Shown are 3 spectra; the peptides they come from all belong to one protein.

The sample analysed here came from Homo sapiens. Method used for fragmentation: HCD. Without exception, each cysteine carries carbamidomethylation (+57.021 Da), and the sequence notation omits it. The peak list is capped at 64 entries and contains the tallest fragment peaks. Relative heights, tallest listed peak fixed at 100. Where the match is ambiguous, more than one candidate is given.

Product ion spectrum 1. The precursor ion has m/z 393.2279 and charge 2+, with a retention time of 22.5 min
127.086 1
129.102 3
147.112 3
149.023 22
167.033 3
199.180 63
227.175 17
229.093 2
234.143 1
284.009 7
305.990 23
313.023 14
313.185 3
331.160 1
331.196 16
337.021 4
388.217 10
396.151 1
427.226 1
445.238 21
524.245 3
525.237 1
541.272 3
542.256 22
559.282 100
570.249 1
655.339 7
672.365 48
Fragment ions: 147.112 is y1, 234.143 is y2, 331.196 is y3, 388.217 is y4, 445.238 is y5, 559.282 is y6, 672.365 is y7, 227.175 is b2, 129.102 is y1-H2O, 313.185 is y3-H2O, 427.226 is y5-H2O, 541.272 is y6-H2O, 542.256 is y6-NH3, 655.339 is y7-NH3, 199.180 is a2, 229.093 is internal NGG
Best hit: ILNGGPSK - almost certain

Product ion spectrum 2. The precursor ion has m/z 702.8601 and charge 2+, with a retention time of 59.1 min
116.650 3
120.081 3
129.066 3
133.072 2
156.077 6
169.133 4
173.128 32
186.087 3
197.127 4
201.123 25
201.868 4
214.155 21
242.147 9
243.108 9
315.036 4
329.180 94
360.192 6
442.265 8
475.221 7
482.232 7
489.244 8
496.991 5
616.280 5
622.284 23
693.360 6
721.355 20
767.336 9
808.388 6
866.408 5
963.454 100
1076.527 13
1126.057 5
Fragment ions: 156.077 is y1, 243.108 is y2, 489.244 is y4, 767.336 is y6, 866.408 is y7, 963.454 is y8, 482.232 is y8++, 1076.527 is y9, 201.123 is b2, 329.180 is b3, 442.265 is b4, 173.128 is a2, 169.133 is internal PV-CO, 197.127 is internal PV, 214.155 is internal QI-CO, 242.147 is internal QI, 360.192 is internal PVY, 475.221 is internal PVYD, 622.284 is internal PVYDF, 721.355 is internal PVYDFV, 120.081 is Imm-F
Best hit: TVQIPVYDFVSH - almost certain

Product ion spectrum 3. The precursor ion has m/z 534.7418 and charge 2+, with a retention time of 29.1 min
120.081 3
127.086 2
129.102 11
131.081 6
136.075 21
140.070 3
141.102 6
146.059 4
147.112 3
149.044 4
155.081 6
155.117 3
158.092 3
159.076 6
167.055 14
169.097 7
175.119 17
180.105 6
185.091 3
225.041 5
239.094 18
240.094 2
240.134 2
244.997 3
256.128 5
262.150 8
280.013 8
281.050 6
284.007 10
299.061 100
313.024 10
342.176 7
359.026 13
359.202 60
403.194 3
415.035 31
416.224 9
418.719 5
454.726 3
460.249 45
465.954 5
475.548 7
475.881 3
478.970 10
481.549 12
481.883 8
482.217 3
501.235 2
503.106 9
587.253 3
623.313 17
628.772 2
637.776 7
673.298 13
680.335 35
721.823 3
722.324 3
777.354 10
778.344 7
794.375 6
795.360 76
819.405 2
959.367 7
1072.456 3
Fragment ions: 175.119 is y1, 262.150 is y2, 359.202 is y3, 460.249 is y4, 623.313 is y5, 680.335 is y6, 795.360 is y7, 454.726 is y8++, 158.092 is y1-NH3, 342.176 is y3-NH3, 777.354 is y7-H2O, 185.091 is internal PS, 136.075 is Imm-Y
Best hit: CLN[+0.9840]GYTPSR - almost certain

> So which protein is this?
Uridine-cytidine kinase 2 (UCK2, Q9BZX2).

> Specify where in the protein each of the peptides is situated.
TVQIPVYDFVSH (106-117), ILNGGPSK (228-235), CLNGYTPSR (241-249).

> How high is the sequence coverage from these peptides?
Covered: 29 of 261 residues = 11%.